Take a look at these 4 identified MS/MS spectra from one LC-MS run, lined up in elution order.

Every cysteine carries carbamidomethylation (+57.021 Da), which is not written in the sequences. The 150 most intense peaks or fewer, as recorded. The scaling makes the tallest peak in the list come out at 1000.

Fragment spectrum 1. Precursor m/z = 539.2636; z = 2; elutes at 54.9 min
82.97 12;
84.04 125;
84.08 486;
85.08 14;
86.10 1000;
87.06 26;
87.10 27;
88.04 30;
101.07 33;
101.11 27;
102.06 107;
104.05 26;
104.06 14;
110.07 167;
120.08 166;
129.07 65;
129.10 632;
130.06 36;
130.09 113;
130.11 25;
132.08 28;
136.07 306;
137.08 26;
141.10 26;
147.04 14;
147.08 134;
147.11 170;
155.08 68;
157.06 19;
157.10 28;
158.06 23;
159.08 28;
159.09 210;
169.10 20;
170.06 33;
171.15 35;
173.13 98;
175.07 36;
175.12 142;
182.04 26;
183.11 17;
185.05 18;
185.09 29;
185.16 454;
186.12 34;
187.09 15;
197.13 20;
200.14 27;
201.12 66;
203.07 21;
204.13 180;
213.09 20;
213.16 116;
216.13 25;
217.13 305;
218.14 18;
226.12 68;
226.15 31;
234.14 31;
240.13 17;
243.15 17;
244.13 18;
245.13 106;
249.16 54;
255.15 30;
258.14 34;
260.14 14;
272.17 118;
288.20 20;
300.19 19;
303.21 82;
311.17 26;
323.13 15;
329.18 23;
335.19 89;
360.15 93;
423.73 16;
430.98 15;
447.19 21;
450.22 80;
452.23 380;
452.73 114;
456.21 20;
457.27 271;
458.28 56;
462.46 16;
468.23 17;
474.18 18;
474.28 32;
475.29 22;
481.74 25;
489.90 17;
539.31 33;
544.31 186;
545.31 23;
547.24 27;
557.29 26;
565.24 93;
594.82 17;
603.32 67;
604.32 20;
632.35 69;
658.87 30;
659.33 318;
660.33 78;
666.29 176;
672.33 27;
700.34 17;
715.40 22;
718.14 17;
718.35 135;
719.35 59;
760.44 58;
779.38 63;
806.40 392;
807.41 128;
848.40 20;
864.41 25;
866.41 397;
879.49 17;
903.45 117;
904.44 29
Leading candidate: SSPFDSPGVGK
How sure: firm
Close rivals: n/a
Modified residues: none | Elemental formula: C47H72N12O17 | Precursor mass error: -1.1 ppm | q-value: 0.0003 | Neutral mass: 1076.513 Da
Assigned peaks: 84.08 = imm K-NH3 | 85.08 = imm K-NH3 iso1 | 88.04 = imm D | 101.11 = imm K | 120.08 = imm F | 129.10 = y1-H2O | 130.09 = y1-NH3 | 130.11 = y1-H2O iso1 | 147.08 = a2 | 147.11 = y1 | 157.06 = b2-H2O | 175.07 = b2 | 186.12 = y2-H2O | 204.13 = y2 | 244.13 = a3 | 311.17 = int. PGVG | 360.15 = int. PFD | 447.19 = int. SPFD | 452.23 = y9++ | 452.73 = y9++ iso1 | 457.27 = y5 | 458.28 = y5 iso1 | 544.31 = y6 | 545.31 = y6 iso1 | 659.33 = y7 | 660.33 = y7 iso1 | 806.40 = y8 | 807.41 = y8 iso1 | 903.45 = y9 | 904.44 = y9 iso1
Looks chimeric with: VISLTDDTSK, 2+, precursor 539.78. Ions: 213.16 = b2 | 234.14 = y2 | 300.19 = b3 | 335.19 = y3 | 450.22 = y4 | 565.24 = y5 | 666.29 = y6 | 779.38 = y7 | 866.41 = y8

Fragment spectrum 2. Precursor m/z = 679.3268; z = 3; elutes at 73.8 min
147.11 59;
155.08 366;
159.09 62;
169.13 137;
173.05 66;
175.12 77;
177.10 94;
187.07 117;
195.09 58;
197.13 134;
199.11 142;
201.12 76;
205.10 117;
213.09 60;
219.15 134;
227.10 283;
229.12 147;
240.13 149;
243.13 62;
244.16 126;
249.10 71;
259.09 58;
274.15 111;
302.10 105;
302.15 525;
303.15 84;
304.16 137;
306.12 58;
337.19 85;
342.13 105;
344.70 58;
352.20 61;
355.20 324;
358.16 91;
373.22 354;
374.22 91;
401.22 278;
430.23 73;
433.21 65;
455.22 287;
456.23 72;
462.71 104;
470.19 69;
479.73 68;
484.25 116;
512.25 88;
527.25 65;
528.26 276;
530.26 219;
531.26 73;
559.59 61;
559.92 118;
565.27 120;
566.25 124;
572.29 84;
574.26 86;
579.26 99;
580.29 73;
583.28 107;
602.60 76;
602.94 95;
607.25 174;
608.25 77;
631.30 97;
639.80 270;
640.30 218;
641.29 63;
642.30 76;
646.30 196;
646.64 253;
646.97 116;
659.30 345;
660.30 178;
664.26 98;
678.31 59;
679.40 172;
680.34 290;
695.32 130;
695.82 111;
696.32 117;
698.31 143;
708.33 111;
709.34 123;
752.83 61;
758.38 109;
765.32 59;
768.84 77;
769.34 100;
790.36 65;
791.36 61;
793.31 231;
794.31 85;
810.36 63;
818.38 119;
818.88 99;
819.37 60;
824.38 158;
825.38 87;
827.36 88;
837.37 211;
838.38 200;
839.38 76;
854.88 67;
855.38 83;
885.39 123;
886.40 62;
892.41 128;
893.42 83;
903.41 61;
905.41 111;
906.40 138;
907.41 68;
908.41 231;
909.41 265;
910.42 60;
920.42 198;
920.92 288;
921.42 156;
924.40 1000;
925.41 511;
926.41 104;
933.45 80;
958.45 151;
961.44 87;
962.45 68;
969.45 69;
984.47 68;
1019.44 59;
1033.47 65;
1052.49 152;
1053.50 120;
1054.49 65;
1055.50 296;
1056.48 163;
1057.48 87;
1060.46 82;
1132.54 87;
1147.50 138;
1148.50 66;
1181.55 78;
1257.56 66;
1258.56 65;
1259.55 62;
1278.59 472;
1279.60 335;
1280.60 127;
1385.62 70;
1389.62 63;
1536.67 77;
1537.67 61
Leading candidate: VPGFVEEPEKPEDQHGEL
How sure: firm
Close rivals: n/a
Modified residues: none | Elemental formula: C90H134N22O32 | Precursor mass error: +2.5 ppm | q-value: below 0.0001 | Neutral mass: 2034.959 Da
Assigned peaks: 169.13 = a2 | 197.13 = b2 | 243.13 = y2-H2O | 302.15 = int. PGF | 303.15 = int. PGF iso1 | 304.16 = int. GFV | 337.19 = int. PEK-H2O | 342.13 = int. PED | 355.20 = int. PEK | 358.16 = int. VEE | 373.22 = a4 | 374.22 = a4 iso1 | 401.22 = b4 | 433.21 = int. GFVE | 455.22 = y4 | 456.23 = y4 iso1 | 462.71 = y8++ | 470.19 = int. PEDQ | 530.26 = int. PGFVE | 531.26 = int. PGFVE iso1 | 565.27 = y5-H2O | 566.25 = y5-NH3 | 583.28 = y5 | 607.25 = int. PEDQH | 608.25 = int. PEDQH iso1 | 639.80 = y11++ | 640.30 = y11++ iso1 | 646.30 = y17+++ | 646.64 = y17+++ iso1 | 646.97 = y17+++ iso2 | 659.30 = int. PGFVEE | 660.30 = int. PGFVEE iso1 | 664.26 = int. PEDQHG | 695.32 = y12-H2O++ | 695.82 = y12-H2O++ iso1 | 696.32 = int. PEKPED | 698.31 = y6 | 758.38 = b7 | 768.84 = y13++ | 769.34 = y13++ iso1 | 818.38 = y14++ | 818.88 = y14++ iso1 | 827.36 = y7 | 906.40 = y8-H2O | 907.41 = y8-H2O iso1 | 920.42 = y16++ | 920.92 = y16++ iso1 | 921.42 = y16++ iso2 | 924.40 = y8 | 925.41 = y8 iso1 | 926.41 = y8 iso2 | 984.47 = b9 | 1052.49 = y9 | 1053.50 = y9 iso1 | 1054.49 = y9 iso2 | 1181.55 = y10 | 1278.59 = y11 | 1279.60 = y11 iso1 | 1280.60 = y11 iso2 | 1389.62 = y12-H2O | 1536.67 = y13 | 1537.67 = y13 iso1

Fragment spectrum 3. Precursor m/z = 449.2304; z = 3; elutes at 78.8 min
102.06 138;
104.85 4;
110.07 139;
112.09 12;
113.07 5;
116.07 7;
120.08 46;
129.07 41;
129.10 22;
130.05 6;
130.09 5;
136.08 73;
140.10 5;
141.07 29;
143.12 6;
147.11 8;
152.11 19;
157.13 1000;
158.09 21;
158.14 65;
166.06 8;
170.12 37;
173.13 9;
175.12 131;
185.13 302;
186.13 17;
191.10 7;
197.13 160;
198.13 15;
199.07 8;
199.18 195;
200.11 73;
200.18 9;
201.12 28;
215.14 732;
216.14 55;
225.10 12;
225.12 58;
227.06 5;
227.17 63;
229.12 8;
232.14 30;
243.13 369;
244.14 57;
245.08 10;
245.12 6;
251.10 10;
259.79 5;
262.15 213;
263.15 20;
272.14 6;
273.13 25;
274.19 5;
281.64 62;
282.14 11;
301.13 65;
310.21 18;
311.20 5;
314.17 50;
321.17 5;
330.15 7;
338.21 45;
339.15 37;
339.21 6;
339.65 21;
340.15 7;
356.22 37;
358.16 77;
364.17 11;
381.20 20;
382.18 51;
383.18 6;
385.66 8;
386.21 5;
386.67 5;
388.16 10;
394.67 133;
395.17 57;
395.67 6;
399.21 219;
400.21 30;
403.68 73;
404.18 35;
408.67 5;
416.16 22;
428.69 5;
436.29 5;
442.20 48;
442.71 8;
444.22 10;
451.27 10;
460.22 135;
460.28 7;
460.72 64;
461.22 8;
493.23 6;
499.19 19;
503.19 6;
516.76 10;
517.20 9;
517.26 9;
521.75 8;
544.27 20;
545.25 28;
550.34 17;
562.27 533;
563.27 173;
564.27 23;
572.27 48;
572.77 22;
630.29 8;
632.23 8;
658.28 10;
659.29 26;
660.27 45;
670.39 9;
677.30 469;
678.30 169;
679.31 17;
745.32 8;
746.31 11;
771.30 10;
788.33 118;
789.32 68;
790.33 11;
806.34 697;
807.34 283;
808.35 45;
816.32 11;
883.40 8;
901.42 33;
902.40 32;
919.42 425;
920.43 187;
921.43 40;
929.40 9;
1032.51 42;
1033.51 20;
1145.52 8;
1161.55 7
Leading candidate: ALELLEDYHSR
How sure: firm
Close rivals: n/a
Modified residues: none | Elemental formula: C59H92N16O20 | Precursor mass error: +1.5 ppm | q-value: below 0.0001 | Neutral mass: 1344.669 Da
Assigned peaks: 102.06 = imm E | 110.07 = imm H | 112.09 = imm R-NH3 | 136.08 = imm Y | 157.13 = a2 | 158.09 = y1-NH3 | 158.14 = a2 iso1 | 175.12 = y1 | 185.13 = b2 | 186.13 = b2 iso1 | 191.10 = y3-H2O++ | 199.18 = int. LL-CO | 200.11 = y3++ | 200.18 = int. LL-CO iso1 | 215.14 = int. LE-CO | 216.14 = int. LE-CO iso1 | 225.12 = int. LE-H2O | 227.06 = int. ED-H2O | 227.17 = int. LL | 243.13 = int. LE | 244.14 = y2-H2O | 245.08 = int. ED | 245.12 = y2-NH3 | 262.15 = y2 | 263.15 = y2 iso1 | 273.13 = int. YH-CO | 281.64 = y4++ | 282.14 = y4++ iso1 | 301.13 = int. YH | 314.17 = b3 | 330.15 = y5-H2O++ | 338.21 = int. LEL-H2O | 339.15 = y5++ | 339.21 = int. LEL-H2O iso1 | 339.65 = y5++ iso1 | 340.15 = int. LED-H2O | 356.22 = int. LEL | 358.16 = int. LED | 381.20 = y3-H2O | 382.18 = y3-NH3 | 383.18 = y3-NH3 iso1 | 388.16 = int. YHS | 394.67 = y6-H2O++ | 395.17 = y6-H2O++ iso1 | 395.67 = y6-H2O++ iso2 | 399.21 = y3 | 400.21 = y3 iso1 | 403.68 = y6++ | 404.18 = y6++ iso1 | 416.16 = int. DYH | 460.22 = y7++ | 460.72 = y7++ iso1 | 461.22 = y7++ iso2 | 516.76 = y8++ | 517.26 = y8++ iso1 | 544.27 = y4-H2O | 545.25 = y4-NH3 | 562.27 = y4 | 563.27 = y4 iso1 | 572.27 = y9-H2O++ | 572.77 = y9-H2O++ iso1 | 659.29 = y5-H2O | 660.27 = y5-NH3 | 677.30 = y5 | 678.30 = y5 iso1 | 679.31 = y5 iso2 | 788.33 = y6-H2O | 806.34 = y6 | 807.34 = y6 iso1 | 808.35 = y6 iso2 | 901.42 = y7-H2O | 902.40 = y7-NH3 | 919.42 = y7 | 920.43 = y7 iso1 | 921.43 = y7 iso2 | 1032.51 = y8 | 1033.51 = y8 iso1 | 1161.55 = y9

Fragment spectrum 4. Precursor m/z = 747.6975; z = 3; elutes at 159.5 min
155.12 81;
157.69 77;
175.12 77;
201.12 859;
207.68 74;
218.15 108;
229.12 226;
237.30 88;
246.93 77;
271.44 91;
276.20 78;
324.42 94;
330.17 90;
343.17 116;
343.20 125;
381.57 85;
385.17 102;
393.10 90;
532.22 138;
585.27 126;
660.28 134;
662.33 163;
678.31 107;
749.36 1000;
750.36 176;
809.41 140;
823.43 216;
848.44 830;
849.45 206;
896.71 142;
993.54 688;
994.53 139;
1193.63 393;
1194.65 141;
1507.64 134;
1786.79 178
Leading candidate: DLTSWINSMMTLVSSDELAK
How sure: good
Close rivals: n/a
Modified residues: none | Elemental formula: C96H157N23O34S2 | Precursor mass error: +0.1 ppm | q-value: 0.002 | Neutral mass: 2240.071 Da
Assigned peaks: 201.12 = a2 | 218.15 = y2 | 229.12 = b2 | 330.17 = b3 | 585.27 = b5-H2O | 662.33 = y6 | 749.36 = y7 | 848.44 = y8 | 849.45 = y8 iso1 | 1193.63 = y11

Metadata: The sample was prepared from Mytilus edulis. Conditions of this sample: material: digestive gland mitochondria; extract: phosphoprotein enrichment; treatment: hypoxia-reoxygenation (10 min anoxia, 15 min reoxygenation). Cleavage enzyme: trypsin. Instrument: Q Exactive.